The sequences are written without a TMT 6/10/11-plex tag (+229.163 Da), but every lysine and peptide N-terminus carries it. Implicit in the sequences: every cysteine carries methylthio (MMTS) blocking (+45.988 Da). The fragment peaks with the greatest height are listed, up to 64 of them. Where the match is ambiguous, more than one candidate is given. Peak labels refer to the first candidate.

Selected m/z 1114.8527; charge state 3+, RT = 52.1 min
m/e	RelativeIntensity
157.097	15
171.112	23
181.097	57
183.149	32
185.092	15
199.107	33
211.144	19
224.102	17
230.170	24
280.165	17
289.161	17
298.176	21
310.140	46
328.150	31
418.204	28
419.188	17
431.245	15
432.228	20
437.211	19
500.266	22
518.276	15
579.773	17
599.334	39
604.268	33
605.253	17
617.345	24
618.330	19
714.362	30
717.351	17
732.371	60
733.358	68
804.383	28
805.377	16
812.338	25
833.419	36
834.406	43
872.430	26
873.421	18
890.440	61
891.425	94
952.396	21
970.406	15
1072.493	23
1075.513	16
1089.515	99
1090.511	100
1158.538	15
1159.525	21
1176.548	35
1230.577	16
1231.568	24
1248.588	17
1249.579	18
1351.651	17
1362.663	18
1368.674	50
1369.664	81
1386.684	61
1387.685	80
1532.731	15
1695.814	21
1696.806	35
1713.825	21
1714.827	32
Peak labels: y_2 +RN at 289.16, y_3 +E at 418.20, y_5 +GE at 604.27, y_6 +L at 717.35, y_7 +S at 804.38, y_10 +PTS at 1089.52, y_11 +S at 1176.55, y_13 +PL at 1386.68, y_16 +PTE at 1713.83, b_2 +SN at 431.25, b_3 +S at 518.28, b_4 +V at 617.35, b_5 +D at 732.37, b_6 +T at 833.42, b_7 +G at 890.44, b_11 at 1248.59, y_8-H2O^2+ at 437.21, y_10-NH3 at 1072.49, y_11-H2O at 1158.54, y_11-NH3 at 1159.53, y_11-H2O^2+ at 579.77, y_13-H2O at 1368.67, y_13-NH3 at 1369.66, y_16-H2O at 1695.81, y_16-NH3 at 1696.81, b_3-H2O at 500.27, b_4-H2O at 599.33, b_5-H2O at 714.36, b_7-H2O at 872.43, b_7-NH3 at 873.42, b_11-H2O at 1230.58, b_11-NH3 at 1231.57, internal PS-CO at 157.10, internal LG at 171.11, internal PT-H2O at 181.10, internal PL-CO at 183.15, internal PS at 185.09, internal PT at 199.11, internal PL at 211.14, internal PLS-H2O at 280.17, internal PLS at 298.18, internal PTE-H2O at 310.14, internal PTE at 328.15, tag ion at 230.17, y_10 isotope at 1090.51, y_13 isotope at 1387.69, y_16 isotope at 1714.83
Potential peptides: {"SNSVDTGPSSSLST(+79.97)PTEPLSPTSSLGEERN": "60%", "SNSVDTGPSSSLS(+79.97)TPTEPLSPTSSLGEERN": "35%"}
Localization is not certain.
Taxon: Mus musculus

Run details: organism=Mus musculus. Conditions of this sample: strain: C57BL/6J; material: quadriceps muscle; extract: TiO2 phosphopeptide enrichment (acetyl-lysine flow-through); sex: female; mixed groups: young, aged, aged + Corylin, pooled reference. The digesting enzyme was trypsin. Run on Orbitrap Fusion Lumos.